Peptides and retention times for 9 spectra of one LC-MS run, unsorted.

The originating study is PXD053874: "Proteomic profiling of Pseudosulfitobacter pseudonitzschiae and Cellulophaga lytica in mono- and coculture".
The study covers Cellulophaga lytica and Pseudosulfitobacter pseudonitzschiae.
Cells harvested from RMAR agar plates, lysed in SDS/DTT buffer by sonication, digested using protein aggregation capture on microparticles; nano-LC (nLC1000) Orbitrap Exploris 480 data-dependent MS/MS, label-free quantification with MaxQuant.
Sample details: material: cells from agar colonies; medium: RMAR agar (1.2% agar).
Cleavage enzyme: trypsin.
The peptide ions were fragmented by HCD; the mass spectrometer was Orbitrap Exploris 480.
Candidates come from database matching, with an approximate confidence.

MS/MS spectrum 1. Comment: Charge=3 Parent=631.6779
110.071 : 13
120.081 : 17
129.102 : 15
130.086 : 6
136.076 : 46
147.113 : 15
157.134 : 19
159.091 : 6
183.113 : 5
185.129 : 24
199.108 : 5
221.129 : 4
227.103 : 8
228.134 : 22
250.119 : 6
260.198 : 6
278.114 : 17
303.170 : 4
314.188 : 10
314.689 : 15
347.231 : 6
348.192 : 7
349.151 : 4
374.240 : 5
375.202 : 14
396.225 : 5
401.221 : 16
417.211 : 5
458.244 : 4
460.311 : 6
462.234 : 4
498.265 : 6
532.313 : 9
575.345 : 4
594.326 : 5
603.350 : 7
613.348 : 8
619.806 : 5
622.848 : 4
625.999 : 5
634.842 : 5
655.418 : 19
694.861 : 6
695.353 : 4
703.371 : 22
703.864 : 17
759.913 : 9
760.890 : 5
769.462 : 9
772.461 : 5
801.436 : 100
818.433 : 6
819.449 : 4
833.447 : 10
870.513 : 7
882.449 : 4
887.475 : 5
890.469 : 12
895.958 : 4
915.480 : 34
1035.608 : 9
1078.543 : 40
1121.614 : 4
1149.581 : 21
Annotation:
ion	m/z
b2	228.134
y12(2+)	703.371
y6	655.418
imm(F)	120.081
y1	147.113
y1-18	129.102
b3	375.202
imm(H)	110.071
y15(2+)	890.469
y14(2+)	833.447
y13(2+)	759.913
y7	769.462
y8	870.513
y12-17(2+)	694.861
y1-17	130.086
y2	260.198
y3	374.240
b10(2+)	619.806
y11(2+)	634.842
internal NPAL	396.225
p-17(3+)	625.999
y10	1121.614
Leading candidate: INFIHFNHTNPALNIK (confidence 0.99)
Apparently also in the isolation window: IAYNPEDLSLK, charge 2, m/z 631.84; its peaks: b2 185.129, y3 347.231, b3 348.192, y4 460.311, b4 462.234, y7 801.436, y8 915.480, y9 1078.543, y10 1149.581
Recorded at 29.0 min

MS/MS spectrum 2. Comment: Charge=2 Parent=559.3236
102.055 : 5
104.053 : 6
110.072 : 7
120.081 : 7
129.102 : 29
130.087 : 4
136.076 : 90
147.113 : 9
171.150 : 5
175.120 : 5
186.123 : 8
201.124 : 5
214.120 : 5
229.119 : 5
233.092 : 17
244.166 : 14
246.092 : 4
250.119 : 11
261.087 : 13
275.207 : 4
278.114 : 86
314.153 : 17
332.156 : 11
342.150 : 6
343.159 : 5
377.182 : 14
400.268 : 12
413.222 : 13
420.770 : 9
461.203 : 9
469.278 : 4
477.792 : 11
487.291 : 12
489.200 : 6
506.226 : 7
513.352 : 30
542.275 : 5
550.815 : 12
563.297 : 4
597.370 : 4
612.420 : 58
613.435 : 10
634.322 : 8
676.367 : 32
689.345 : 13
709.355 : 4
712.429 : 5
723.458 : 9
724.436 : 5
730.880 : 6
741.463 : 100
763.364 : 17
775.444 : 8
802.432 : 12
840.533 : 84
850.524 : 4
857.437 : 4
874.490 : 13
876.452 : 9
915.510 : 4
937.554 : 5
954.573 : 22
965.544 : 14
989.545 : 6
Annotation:
ion	m/z
y6	741.463
imm(Y)	136.076
b2	278.114
y7	840.533
y5	612.420
y4	513.352
y1-18	129.102
y8	954.573
b3	377.182
y2	244.166
b2-17	261.087
p-17(2+)	550.815
y3	400.268
a2	250.119
y8(2+)	477.792
y7(2+)	420.770
y6-18	723.458
y1	147.113
internal NV-28	186.123
b4	506.226
b4-17	489.200
y6-17	724.436
internal VE	229.119
internal NVE	343.159
internal VE-28	201.124
imm(E)	102.055
internal NV	214.120
y8-17	937.554
y8-17(2+)	469.278
y1-17	130.087
Leading candidate: YNVEVLRPK (confidence 0.99)
Apparently also in the isolation window: KAAEAYEILSDPDKK, charge 3, m/z 559.96; its peaks: y2 275.207, y4 487.291, b6 634.322, y6 689.345, b7 763.364, y7 802.432, b8 876.452
Recorded at 20.1 min

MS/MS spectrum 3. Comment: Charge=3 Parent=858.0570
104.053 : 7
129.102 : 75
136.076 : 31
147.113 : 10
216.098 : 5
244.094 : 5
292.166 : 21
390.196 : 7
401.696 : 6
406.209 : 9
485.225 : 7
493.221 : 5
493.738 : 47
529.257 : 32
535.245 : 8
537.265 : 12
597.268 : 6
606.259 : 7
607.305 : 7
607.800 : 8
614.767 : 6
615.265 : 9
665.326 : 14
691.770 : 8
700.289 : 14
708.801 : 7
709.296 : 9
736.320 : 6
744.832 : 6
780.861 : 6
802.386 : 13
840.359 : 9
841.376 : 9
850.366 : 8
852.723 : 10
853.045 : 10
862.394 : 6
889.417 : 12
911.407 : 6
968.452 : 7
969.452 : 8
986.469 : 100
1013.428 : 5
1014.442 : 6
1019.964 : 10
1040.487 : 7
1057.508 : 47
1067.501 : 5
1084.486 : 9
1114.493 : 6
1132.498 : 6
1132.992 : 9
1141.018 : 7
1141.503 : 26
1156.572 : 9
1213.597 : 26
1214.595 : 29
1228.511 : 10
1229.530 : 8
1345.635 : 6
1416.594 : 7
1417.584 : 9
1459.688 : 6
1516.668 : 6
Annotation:
ion	m/z
y8	986.469
y1-18	129.102
y8(2+)	493.738
y9	1057.508
y9(2+)	529.257
imm(Y)	136.076
y11+i	1214.595
y11	1213.597
b2	292.166
b12-17(2+)	700.289
y5	665.326
y6	802.386
y4	537.265
y7	889.417
y1	147.113
b10	1228.511
b3	406.209
y20-17(2+)+i	1132.992
y10	1156.572
b7	850.366
y8-17	969.452
b4	535.245
y11(2+)+i	607.800
imm(M)	104.053
y3	390.196
b12(2+)	708.801
y9-17	1040.487
y11(2+)	607.305
b12	1416.594
y8-17(2+)	485.225
b10-17(2+)	606.259
y8-18	968.452
y20(2+)	1141.018
b6	736.320
y6(2+)	401.696
b9	1114.493
b10(2+)	614.767
y20-17(2+)	1132.498
internal TN	216.098
internal NE	244.094
b8	1013.428
Leading candidate: YKNESNNYTNMGVAPSHQFNEK (confidence 0.99)
Recorded at 18.4 min

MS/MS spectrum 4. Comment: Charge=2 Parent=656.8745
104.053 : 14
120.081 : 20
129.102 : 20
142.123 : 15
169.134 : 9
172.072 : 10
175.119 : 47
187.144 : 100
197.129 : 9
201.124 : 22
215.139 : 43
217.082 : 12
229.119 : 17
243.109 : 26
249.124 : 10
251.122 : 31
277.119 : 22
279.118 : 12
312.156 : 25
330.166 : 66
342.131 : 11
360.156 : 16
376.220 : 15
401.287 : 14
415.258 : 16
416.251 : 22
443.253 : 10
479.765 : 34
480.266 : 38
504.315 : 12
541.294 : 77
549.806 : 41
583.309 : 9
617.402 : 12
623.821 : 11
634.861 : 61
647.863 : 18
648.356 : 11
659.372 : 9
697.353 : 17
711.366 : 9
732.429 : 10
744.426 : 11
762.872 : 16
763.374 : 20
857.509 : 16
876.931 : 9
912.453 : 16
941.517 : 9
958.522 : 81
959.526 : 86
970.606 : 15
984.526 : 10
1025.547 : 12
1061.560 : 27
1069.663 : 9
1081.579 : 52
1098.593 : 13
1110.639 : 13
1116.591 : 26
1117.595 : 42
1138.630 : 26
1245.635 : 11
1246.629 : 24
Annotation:
ion	m/z
a2	187.144
y8-17(2+)	541.294
y8-17	1081.579
y1	175.119
b2	215.139
y8(2+)	549.806
b4-18	480.266
b9	1138.630
p-18(2+)	647.863
b7	912.453
y3	401.287
a9	1110.639
b8	1025.547
p-17(2+)	648.356
y7-17	984.526
b2-18	197.129
y5	659.372
Leading candidate: TLPWREEILR (confidence 0.99)
Recorded at 29.2 min

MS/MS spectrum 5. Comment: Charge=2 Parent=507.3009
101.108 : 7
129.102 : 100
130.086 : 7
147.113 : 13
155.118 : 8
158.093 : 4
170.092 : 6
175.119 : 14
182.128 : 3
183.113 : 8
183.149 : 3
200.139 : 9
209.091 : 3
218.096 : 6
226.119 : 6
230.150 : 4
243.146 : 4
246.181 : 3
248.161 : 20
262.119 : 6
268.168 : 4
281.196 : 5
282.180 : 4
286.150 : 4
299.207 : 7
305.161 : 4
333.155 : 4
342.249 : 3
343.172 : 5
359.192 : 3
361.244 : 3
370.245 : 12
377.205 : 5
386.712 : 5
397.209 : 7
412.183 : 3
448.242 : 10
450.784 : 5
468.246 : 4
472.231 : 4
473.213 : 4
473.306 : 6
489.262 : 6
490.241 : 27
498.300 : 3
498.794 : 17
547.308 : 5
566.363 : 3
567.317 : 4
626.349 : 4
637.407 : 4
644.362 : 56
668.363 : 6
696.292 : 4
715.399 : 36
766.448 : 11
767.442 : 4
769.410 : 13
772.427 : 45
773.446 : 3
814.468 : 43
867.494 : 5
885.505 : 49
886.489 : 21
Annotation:
ion	m/z
y1-18	129.102
y6	644.362
y9	885.505
y8	814.468
y7	715.399
y2	248.161
p-17(2+)	498.794
y1	147.113
b4	370.245
b8	766.448
y4	448.242
b2	200.139
b2-17	183.113
internal PVAE	397.209
y1-17	130.086
a1	101.108
b3	299.207
y5	547.308
b9	867.494
b3-18	281.196
y3	377.205
internal VAP	268.168
b7	637.407
b3-17	282.180
y6-18	626.349
y2-18	230.150
b2-18	182.128
a4	342.249
y3-18	359.192
p-18(2+)	498.300
b6	566.363
Leading candidate: KAVAPVAETK (confidence 0.90)
Recorded at 8.1 min

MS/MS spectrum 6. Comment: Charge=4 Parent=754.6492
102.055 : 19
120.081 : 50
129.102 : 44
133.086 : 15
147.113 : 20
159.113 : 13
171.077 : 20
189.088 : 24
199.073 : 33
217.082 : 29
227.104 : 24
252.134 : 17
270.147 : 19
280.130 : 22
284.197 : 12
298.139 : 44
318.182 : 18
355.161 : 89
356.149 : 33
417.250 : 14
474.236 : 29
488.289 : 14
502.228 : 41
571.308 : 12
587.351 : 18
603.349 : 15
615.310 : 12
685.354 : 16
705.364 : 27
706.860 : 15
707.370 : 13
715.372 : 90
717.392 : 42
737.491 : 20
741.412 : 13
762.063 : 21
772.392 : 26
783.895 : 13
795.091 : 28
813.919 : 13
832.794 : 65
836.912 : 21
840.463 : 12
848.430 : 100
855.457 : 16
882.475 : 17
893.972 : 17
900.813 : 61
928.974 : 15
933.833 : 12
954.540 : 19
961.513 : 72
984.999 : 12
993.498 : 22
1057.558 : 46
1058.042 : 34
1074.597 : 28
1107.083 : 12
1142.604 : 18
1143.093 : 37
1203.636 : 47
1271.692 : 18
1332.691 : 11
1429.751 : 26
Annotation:
ion	m/z
y7	848.430
y12(2+)	715.372
b4-18	355.161
y8	961.513
y22(3+)	832.794
y24(3+)	900.813
imm(F)	120.081
y10	1203.636
y18(2+)	1057.558
b3-18	298.139
y1-18	129.102
y6	717.392
b5-18	502.228
b2-18	199.073
b2	217.082
y21(3+)	795.091
y9	1074.597
y18(3+)	705.364
y12	1429.751
y13(2+)	772.392
internal PE	227.104
a2	189.088
y17(2+)	993.498
y20(3+)	762.063
y14(2+)	836.912
y1	147.113
a1	102.055
internal GFL	318.182
y20(2+)	1142.604
y12-17(2+)	706.860
y5	603.349
y16(2+)	928.974
internal VGFL	417.250
internal LVA	284.197
y25(3+)	933.833
b11-18(2+)	571.308
y19(2+)	1107.083
y17-17(2+)	984.999
b6-18	615.310
y11	1332.691
Leading candidate: ESVGFLVAVKEALENPEELLMNNDVKK (confidence 0.99)
Recorded at 51.9 min

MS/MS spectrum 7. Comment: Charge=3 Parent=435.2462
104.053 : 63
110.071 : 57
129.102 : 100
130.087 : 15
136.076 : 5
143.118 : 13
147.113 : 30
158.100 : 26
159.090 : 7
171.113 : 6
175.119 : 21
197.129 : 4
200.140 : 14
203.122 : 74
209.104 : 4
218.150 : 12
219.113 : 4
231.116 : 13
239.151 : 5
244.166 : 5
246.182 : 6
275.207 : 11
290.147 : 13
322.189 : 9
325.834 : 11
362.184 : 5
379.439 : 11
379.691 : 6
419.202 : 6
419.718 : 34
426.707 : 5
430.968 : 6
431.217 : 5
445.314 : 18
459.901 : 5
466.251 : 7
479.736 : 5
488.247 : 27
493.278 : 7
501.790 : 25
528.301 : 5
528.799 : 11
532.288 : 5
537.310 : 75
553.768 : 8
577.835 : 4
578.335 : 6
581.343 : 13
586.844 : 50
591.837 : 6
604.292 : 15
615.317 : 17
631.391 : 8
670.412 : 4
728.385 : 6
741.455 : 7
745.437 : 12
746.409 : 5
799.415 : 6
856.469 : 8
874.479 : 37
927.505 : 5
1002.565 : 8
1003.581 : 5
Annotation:
ion	m/z
y1-18	129.102
y9(2+)	537.310
a2	203.122
imm(M)	104.053
y10(2+)	586.844
y7	874.479
y1	147.113
y8(2+)	501.790
y4	445.314
y1-17	130.087
internal AK	200.140
b2	231.116
internal VA-28	143.118
y6	745.437
y9-17(2+)	528.799
y2	275.207
y5	631.391
y8	1002.565
y7-18	856.469
imm(W)	159.090
y8-17(2+)	493.278
internal VA	171.113
y10-17(2+)	578.335
y9-18(2+)	528.301
y10-18(2+)	577.835
Leading candidate: MVAKENWGLKK (confidence 0.99)
Recorded at 15.0 min

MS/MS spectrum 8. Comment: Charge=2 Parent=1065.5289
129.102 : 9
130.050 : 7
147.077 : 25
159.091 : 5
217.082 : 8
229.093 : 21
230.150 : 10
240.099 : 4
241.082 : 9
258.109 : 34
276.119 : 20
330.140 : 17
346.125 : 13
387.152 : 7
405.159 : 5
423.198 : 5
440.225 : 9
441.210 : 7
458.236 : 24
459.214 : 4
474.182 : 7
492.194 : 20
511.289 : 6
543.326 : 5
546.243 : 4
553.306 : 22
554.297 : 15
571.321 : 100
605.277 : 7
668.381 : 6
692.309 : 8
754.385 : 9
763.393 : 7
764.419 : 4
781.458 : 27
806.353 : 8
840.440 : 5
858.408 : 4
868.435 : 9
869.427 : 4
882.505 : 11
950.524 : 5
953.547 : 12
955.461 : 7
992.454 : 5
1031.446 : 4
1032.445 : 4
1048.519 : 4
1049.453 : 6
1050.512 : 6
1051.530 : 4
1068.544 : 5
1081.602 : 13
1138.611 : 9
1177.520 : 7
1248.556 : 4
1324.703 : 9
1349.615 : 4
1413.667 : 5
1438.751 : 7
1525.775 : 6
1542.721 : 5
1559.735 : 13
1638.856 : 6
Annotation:
ion	m/z
b5	571.321
y2-18	258.109
b7	781.458
y1	147.077
b4	458.236
b5-18	553.306
b2	229.093
y4	492.194
y2	276.119
b3	330.140
b5-17	554.297
b10	1081.602
y14	1559.735
internal SEE	346.125
b9	953.547
b8	882.505
internal TK	230.150
b4-18	440.225
b14-18(2+)	754.385
b12	1324.703
internal SE	217.082
y6	692.309
y7	806.353
y3-18	387.152
b13	1438.751
b4-17	441.210
b14(2+)	763.393
y1-17	130.050
y5	605.277
y4-18	474.182
y10	1177.520
y9	1049.453
internal PITAQ	511.289
b15	1638.856
b14	1525.775
y14-17	1542.721
a5	543.326
y3	405.159
imm(W)	159.091
y11	1248.556
y9-18+i	1032.445
y9-18	1031.446
Leading candidate: NNTKIPITAQGWNSLSEEQ (confidence 0.99)
Recorded at 30.8 min

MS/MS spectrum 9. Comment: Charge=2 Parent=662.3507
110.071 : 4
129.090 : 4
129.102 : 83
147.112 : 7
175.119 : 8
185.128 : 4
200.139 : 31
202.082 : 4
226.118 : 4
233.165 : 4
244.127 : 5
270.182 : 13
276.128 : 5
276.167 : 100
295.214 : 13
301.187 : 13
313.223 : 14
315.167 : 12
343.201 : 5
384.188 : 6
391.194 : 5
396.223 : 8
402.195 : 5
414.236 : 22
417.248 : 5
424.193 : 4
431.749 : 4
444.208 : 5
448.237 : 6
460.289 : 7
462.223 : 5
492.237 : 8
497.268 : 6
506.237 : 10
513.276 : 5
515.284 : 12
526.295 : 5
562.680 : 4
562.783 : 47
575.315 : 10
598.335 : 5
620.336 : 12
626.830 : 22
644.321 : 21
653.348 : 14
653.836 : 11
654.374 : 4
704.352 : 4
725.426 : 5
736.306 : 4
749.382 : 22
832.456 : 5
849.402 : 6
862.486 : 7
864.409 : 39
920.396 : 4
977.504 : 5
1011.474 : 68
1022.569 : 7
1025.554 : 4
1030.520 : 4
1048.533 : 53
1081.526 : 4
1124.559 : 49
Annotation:
ion	m/z
y2	276.167
y8	1011.474
b9	1048.533
y9	1124.559
y9(2+)	562.783
y7	864.409
b2	200.139
y6	749.382
y10(2+)	626.830
b3	313.223
p-18(2+)	653.348
b3-18	295.214
y5	620.336
p-17(2+)	653.836
b5	575.315
y8(2+)	506.237
y1	175.119
y4	492.237
b4	460.289
y3	391.194
b7	832.456
b9-18	1030.520
y7-17(2+)	424.193
Leading candidate: AKLFDEKTDTR (confidence 0.99)
Recorded at 11.9 min